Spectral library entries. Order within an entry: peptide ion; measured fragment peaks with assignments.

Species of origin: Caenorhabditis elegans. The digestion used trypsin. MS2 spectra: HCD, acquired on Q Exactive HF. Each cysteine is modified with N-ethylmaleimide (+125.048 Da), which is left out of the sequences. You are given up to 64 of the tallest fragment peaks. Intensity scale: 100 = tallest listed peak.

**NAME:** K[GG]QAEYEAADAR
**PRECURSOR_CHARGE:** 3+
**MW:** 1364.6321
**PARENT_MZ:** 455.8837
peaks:
102.055 / 51 (immonium E)
110.072 / 4
115.087 / 6 (internal AA-CO)
116.071 / 2
119.049 / 3
120.081 / 2
129.066 / 2
129.102 / 8
130.050 / 6
136.076 / 99 (immonium Y)
141.102 / 5
143.081 / 6 (internal AA)
147.113 / 2
155.081 / 4
158.092 / 6 (y1-NH3)
166.053 / 4
173.092 / 4 (internal AE-CO)
175.119 / 20 (y1)
183.076 / 4 (internal AE-H2O)
187.071 / 4 (internal AD)
187.108 / 2
201.087 / 7 (internal AE)
216.614 / 6 (y4 2+)
229.129 / 5 (y2-NH3)
237.090 / 5
243.109 / 2
246.156 / 100 (y2)
247.107 / 2
252.132 / 3 (y5 2+)
254.150 / 5
258.109 / 3 (internal AAD)
260.171 / 3
265.118 / 8 (internal EY-CO)
286.139 / 4
293.113 / 11 (internal EY)
297.155 / 3
315.129 / 2
344.156 / 3 (y3-NH3)
354.177 / 5 (b2-NH3)
361.183 / 32 (y3)
364.150 / 2 (internal AEY)
370.688 / 5
371.205 / 10 (b2)
425.213 / 2 (b3-NH3)
432.220 / 40 (y4)
442.241 / 12 (b3)
460.250 / 4
478.193 / 2
489.248 / 2
503.257 / 79 (y5)
536.247 / 2
553.273 / 5 (b4-H2O)
554.253 / 3 (b4-NH3)
571.284 / 36 (b4)
614.289 / 15 (y6-H2O)
623.314 / 2
632.300 / 20 (y6)
716.337 / 6 (b5-H2O)
717.326 / 3 (b5-NH3)
734.347 / 24 (b5)
795.363 / 7 (y7)
845.378 / 2 (b6-H2O)
863.388 / 10 (b6)
934.424 / 2 (b7)
Estimated confidence: 99%

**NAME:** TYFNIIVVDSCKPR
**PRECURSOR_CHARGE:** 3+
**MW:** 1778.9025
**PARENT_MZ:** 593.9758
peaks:
129.102 / 10
136.076 / 26 (immonium Y)
143.118 / 7
171.113 / 3
171.149 / 3
174.091 / 3
175.119 / 4 (y1)
185.165 / 7 (internal IV-CO)
187.108 / 3
187.144 / 3
192.102 / 7
193.097 / 6
199.181 / 6 (internal II-CO)
200.139 / 11 (internal NI-CO)
201.124 / 3
213.160 / 6 (internal IV)
217.097 / 4
227.175 / 4 (internal II)
228.134 / 10 (internal NI)
229.155 / 5
234.124 / 2 (internal FN-CO)
237.123 / 100 (a2)
245.092 / 4
262.119 / 41 (internal FN)
265.118 / 16 (b2)
272.172 / 6 (y2)
283.144 / 4
330.182 / 3
341.219 / 6 (internal NII)
355.070 / 3
358.181 / 3 (y5 2+)
375.203 / 19 (internal FNI)
415.695 / 3 (y6 2+)
425.182 / 3 (internal YFN)
440.287 / 2 (internal NIIV)
443.266 / 4
465.229 / 5 (y7 2+)
474.271 / 3
486.340 / 5
488.287 / 5 (internal FNII)
506.295 / 2
514.764 / 7 (y8 2+)
526.230 / 2 (b4)
555.830 / 3
571.305 / 8 (y9 2+)
591.349 / 6
626.867 / 6
627.844 / 4 (y10 2+)
662.387 / 8
673.338 / 3
697.904 / 8
715.356 / 17 (y5)
718.294 / 5
743.478 / 3
758.403 / 5 (y12 2+)
758.904 / 5 (y12 2+ M+1)
767.826 / 2
772.406 / 6
775.949 / 3
830.383 / 25 (y6)
929.451 / 34 (y7)
1028.520 / 40 (y8)
1141.604 / 21 (y9)
1254.688 / 3 (y10)
Estimated confidence: 99%

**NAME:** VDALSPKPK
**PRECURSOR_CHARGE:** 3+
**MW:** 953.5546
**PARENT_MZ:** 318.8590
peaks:
68.604 / 7
70.066 / 12 (immonium P)
72.081 / 100 (immonium V)
74.061 / 7 (y1 2+)
84.045 / 9
84.081 / 39 (immonium K-NH3)
86.097 / 64 (immonium L/I)
87.056 / 9
88.040 / 5 (immonium D)
101.071 / 4
102.055 / 3
110.072 / 20
115.050 / 5
120.081 / 24
129.102 / 24 (y1-H2O)
130.086 / 12 (y1-NH3)
136.076 / 15
141.066 / 3
141.102 / 6
143.118 / 4
147.113 / 23 (y1)
156.077 / 3
157.133 / 11 (internal AL-CO)
159.076 / 16 (internal DA-CO)
169.097 / 6
173.128 / 4 (internal LS-CO)
175.119 / 6
185.128 / 5 (internal AL)
186.124 / 7
187.071 / 15 (internal DA)
187.108 / 10 (a2)
187.144 / 14
201.123 / 7 (internal LS)
204.134 / 6
209.128 / 12
215.103 / 3 (b2)
215.139 / 4
226.155 / 15 (y2-H2O)
228.171 / 3
237.134 / 9
244.165 / 20 (y2)
246.181 / 3
251.150 / 3
254.150 / 5 (internal ALS-H2O)
261.156 / 7
272.160 / 3 (internal ALS)
278.676 / 3 (y5 2+)
300.155 / 4 (internal DAL)
301.212 / 3
309.666 / 4
310.175 / 3
313.188 / 4 (internal SPK)
315.203 / 3
332.229 / 4
372.261 / 3 (y3)
421.261 / 3
423.233 / 3
423.259 / 2
428.250 / 4 (y8 2+)
449.772 / 3
469.313 / 14 (y4)
500.356 / 4
556.345 / 21 (y5)
669.429 / 7 (y6)
Estimated confidence: 99%